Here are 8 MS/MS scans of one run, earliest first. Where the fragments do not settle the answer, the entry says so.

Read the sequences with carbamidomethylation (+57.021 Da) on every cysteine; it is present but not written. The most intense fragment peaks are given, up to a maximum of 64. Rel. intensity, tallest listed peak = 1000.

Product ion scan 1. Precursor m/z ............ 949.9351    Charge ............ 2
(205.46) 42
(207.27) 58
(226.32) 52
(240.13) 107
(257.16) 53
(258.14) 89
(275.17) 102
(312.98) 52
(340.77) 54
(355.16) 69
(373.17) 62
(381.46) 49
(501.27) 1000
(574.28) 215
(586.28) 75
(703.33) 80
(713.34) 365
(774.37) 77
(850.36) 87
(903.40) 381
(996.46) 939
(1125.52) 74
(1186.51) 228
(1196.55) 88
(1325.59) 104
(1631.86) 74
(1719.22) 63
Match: STEKQEAEPGEPDPEQK 0.90
Precursor error: +0.8 ppm
Share of listed intensity explained: 83%
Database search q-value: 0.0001
Residues whose order the peaks leave open: S1-Q5, P9-E11, P12-D13, P14-E15, Q16-K17
Peaks accounted for:
257.16 → y2-H2O
258.14 → y2-NH3
275.17 → y2
355.16 → int. PEQ
501.27 → y4
574.28 → b5
703.33 → b6
713.34 → y6
774.37 → b7
903.40 → b8
996.46 → y9
1125.52 → y10
1186.51 → b11
1196.55 → y11
1325.59 → y12

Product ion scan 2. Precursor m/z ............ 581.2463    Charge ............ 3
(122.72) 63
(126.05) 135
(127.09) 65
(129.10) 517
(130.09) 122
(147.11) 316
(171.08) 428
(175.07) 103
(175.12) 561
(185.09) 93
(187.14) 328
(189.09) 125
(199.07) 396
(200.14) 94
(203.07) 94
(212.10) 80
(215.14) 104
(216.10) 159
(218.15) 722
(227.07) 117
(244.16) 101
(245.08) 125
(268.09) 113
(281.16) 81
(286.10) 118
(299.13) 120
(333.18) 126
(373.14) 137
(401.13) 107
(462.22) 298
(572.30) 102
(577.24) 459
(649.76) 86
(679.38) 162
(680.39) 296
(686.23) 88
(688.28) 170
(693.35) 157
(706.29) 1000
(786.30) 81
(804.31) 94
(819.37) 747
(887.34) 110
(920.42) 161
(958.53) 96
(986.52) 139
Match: ESSDSTNTTIEDEDAK 0.99
Precursor error: -0.2 ppm
Share of listed intensity explained: 66%
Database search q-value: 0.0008
Organism: Mus musculus
Residues whose order the peaks leave open: E1-T8
Peaks accounted for:
129.10 → y1-H2O
130.09 → y1-NH3
147.11 → y1
175.07 → int. SS
187.14 → int. TI-CO
189.09 → a2
199.07 → b2-H2O
200.14 → y2-H2O
203.07 → int. SD
215.14 → int. TI
216.10 → int. TN
218.15 → y2
227.07 → int. ED-H2O
245.08 → int. ED
286.10 → b3-H2O
333.18 → y3
401.13 → b4-H2O
462.22 → y4
577.24 → y5
688.28 → y6-H2O
706.29 → y6
819.37 → y7
920.42 → y8

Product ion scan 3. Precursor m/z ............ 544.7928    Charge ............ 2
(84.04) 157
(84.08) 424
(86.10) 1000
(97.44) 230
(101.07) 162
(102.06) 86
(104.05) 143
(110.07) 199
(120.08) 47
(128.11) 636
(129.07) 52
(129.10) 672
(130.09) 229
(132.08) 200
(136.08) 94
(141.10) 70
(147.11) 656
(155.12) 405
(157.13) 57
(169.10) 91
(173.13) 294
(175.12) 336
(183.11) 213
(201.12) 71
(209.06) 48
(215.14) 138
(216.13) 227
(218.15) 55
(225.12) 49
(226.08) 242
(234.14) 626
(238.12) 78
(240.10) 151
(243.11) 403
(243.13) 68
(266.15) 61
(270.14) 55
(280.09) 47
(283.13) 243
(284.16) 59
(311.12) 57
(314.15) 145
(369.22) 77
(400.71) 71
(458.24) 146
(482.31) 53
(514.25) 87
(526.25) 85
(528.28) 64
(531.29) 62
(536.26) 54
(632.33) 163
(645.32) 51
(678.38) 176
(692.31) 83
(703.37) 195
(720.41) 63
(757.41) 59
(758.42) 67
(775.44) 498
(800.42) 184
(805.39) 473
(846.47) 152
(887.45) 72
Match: NQAPPGLYTK 0.50
Peaks accounted for:
84.04 → immonium Q-NH3
84.08 → immonium K-NH3
86.10 → immonium L/I
101.07 → immonium Q
129.10 → y1-H2O
130.09 → y1-NH3
136.08 → immonium Y
147.11 → y1
226.08 → b2-NH3
243.11 → b2
266.15 → int. APP
314.15 → b3
678.38 → y6
775.44 → y7
846.47 → y8

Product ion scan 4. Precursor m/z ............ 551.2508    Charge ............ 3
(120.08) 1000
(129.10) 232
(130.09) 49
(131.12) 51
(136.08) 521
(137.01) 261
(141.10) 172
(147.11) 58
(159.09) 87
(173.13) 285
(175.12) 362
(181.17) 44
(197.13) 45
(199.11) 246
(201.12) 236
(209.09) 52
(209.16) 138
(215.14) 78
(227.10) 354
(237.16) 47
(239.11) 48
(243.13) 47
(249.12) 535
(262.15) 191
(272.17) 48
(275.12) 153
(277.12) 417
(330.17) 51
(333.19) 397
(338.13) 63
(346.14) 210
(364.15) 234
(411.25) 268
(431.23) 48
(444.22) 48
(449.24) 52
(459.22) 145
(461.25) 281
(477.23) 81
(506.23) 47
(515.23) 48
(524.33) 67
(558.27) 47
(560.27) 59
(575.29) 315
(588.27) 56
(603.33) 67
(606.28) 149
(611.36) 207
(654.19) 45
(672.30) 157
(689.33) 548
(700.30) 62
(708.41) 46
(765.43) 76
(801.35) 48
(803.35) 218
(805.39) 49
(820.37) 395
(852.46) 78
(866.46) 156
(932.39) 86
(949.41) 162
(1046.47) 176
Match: FESLEPEMNNQASR 0.99
Precursor error: -0.1 ppm
Share of listed intensity explained: 70%
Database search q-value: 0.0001
Organism: Mus musculus
Residues whose order the peaks leave open: F1-E2
Peaks accounted for:
120.08 → immonium F
173.13 → int. SL-CO
175.12 → y1
199.11 → int. EP-CO
201.12 → int. SL
209.09 → int. EP-H2O
215.14 → int. LE-CO
227.10 → int. EP
243.13 → int. LE
249.12 → a2
262.15 → y2
277.12 → b2
330.17 → int. ESL
333.19 → y3
346.14 → b3-H2O
364.15 → b3
444.22 → y4-NH3
449.24 → a4
459.22 → y12+++
461.25 → y4
477.23 → b4
515.23 → y9-NH3++
558.27 → y5-NH3
575.29 → y5
588.27 → y10++
606.28 → b5
672.30 → y6-NH3
689.33 → y6
803.35 → y7-NH3
820.37 → y7
932.39 → y8-NH3
949.41 → y8
1046.47 → y9

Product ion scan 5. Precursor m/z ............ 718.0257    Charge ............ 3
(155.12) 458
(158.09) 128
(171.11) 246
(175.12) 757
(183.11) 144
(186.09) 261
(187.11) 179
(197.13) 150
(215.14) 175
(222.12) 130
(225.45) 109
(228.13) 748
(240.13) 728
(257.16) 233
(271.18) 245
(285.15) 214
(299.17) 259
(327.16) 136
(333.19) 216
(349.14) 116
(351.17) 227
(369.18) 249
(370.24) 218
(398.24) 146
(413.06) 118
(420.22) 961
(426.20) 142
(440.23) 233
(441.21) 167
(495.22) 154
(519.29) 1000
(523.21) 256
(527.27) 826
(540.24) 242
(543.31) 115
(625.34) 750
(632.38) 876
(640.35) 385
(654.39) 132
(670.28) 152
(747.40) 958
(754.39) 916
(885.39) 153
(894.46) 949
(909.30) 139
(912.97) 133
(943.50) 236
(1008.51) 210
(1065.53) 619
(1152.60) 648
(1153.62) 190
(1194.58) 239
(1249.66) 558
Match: LGGAVEDSSSPPSTLNLSGAHR 0.99
Precursor error: -0.2 ppm
Share of listed intensity explained: 49%
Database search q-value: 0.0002
Organism: Mus musculus
Residues whose order the peaks leave open: L1-G2, E6-S10, P12-L15, G19-H21
Peaks accounted for:
158.09 → y1-NH3
171.11 → b2
175.12 → y1
186.09 → int. GGA
197.13 → int. TL-H2O
215.14 → int. TL
228.13 → b3
271.18 → a4
285.15 → int. GGAV
299.17 → b4
369.18 → int. SSPP
370.24 → a5
398.24 → b5
440.23 → y4
519.29 → y10-H2O++
527.27 → y5
625.34 → y12++
640.35 → y6
754.39 → y7
885.39 → b10-H2O
1152.60 → y11
1249.66 → y12

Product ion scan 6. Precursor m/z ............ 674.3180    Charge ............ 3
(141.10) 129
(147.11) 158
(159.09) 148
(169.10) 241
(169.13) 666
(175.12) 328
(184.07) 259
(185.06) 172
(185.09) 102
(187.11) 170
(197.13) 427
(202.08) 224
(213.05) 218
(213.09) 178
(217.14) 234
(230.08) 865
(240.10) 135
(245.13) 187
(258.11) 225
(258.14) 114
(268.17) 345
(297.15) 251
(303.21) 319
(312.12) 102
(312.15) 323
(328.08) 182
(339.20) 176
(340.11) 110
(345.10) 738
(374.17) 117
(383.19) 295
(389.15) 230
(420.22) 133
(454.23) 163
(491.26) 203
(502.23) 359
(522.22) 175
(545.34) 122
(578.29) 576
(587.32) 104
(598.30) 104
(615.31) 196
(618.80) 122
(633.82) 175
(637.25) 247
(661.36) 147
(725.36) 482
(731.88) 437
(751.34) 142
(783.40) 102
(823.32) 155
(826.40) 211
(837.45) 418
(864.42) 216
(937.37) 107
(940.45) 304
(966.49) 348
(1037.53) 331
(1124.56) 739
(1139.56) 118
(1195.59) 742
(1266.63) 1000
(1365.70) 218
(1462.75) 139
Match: NDDVDPVAASAEYELEKR 0.99
Precursor error: -3.1 ppm
Share of listed intensity explained: 59%
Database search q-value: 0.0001
Organism: Mus musculus
Residues whose order the peaks leave open: N1-D2, V4-D5, Y13-E14, L15-E16
Peaks accounted for:
169.13 → int. PV-CO
175.12 → y1
185.09 → int. DP-CO
197.13 → int. PV
202.08 → a2
213.05 → b2-NH3
213.09 → int. DP
230.08 → b2
258.14 → int. EK
268.17 → int. PVA
303.21 → y2
312.15 → int. VDP
328.08 → b3-NH3
339.20 → int. PVAA
345.10 → b3
383.19 → int. DPVA
545.34 → y4
598.30 → y10++
633.82 → y11++
731.88 → y13++
837.45 → y6
966.49 → y7
1037.53 → y8
1124.56 → y9
1195.59 → y10
1266.63 → y11
1365.70 → y12
1462.75 → y13
Probably mixed in: IMEQIPAPAQNTFSASSAR, 3+, precursor 673.67. Ions: b2 245.13, b3 374.17, y4 420.22, y5 491.26, b4 502.23, y6 578.29, b5 615.31, y7 725.36, b7 783.40, y8 826.40, y9 940.45

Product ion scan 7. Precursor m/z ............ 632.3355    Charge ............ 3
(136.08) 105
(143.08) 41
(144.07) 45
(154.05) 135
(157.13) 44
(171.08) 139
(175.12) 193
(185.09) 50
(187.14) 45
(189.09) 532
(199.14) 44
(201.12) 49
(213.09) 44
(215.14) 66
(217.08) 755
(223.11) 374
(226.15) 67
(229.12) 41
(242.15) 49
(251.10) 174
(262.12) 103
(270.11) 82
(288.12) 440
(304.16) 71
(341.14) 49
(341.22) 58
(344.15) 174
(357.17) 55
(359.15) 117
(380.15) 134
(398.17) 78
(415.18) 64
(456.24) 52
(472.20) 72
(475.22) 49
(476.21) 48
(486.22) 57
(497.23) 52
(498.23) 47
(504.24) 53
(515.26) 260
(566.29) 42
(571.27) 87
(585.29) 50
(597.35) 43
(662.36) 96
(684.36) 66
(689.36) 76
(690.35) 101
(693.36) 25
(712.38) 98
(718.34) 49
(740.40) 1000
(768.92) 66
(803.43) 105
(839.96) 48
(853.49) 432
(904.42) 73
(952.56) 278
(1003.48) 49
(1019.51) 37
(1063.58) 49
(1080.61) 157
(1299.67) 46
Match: SEAALDDLQVLPKPQDR 0.99
Precursor error: +2.7 ppm
Share of listed intensity explained: 67%
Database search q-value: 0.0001
Organism: Mus musculus
Residues whose order the peaks leave open: S1-E2, P12-K13, P14-Q15
Peaks accounted for:
143.08 → int. AA
175.12 → y1
189.09 → a2
201.12 → int. LD-CO
217.08 → b2
226.15 → int. PK
229.12 → int. LD
242.15 → int. LQ
270.11 → b3-H2O
288.12 → b3
341.14 → b4-H2O
341.22 → int. LQV
344.15 → int. LDD
357.17 → int. DLQ
359.15 → b4
415.18 → int. ALDD
456.24 → int. DLQV
498.23 → y4-NH3
515.26 → y4
566.29 → int. PKPQD
597.35 → y10++
712.38 → y12++
740.40 → y6
768.92 → y13++
803.43 → b15++
839.96 → y15++
853.49 → y7
952.56 → y8
1063.58 → y9-NH3
1080.61 → y9

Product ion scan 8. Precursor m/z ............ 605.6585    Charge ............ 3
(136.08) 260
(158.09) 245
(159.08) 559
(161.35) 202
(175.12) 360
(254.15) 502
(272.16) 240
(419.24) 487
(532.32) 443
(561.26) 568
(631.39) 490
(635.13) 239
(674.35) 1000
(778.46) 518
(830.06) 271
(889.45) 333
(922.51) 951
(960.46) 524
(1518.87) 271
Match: ASLLQASALASQLEQER 0.90
Precursor error: +0.2 ppm
Share of listed intensity explained: 51%
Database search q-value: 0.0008
Organism: Mus musculus
Residues whose order the peaks leave open: A1-S2, L4-L9, S11-Q12, E14-E16
Peaks accounted for:
158.09 → y1-NH3
159.08 → b2
175.12 → y1
254.15 → b3-H2O
272.16 → b3
561.26 → y4
674.35 → y5
889.45 → y7
960.46 → y8

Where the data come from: Organism(s): Mus musculus. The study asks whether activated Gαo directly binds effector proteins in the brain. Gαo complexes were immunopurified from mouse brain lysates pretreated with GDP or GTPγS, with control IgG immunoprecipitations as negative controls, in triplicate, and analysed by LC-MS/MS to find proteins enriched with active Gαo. Whole brain lysate pretreated with GDP or GTPγS; anti-Gαo or control IgG crosslinked-bead IP; short SDS-PAGE gel plug, in-gel trypsin digestion; nanoACQUITY UPLC C18, Q Exactive Plus DDA HCD. Enzyme: trypsin. Acquisition details: instrument Q Exactive Plus, fragmentation HCD.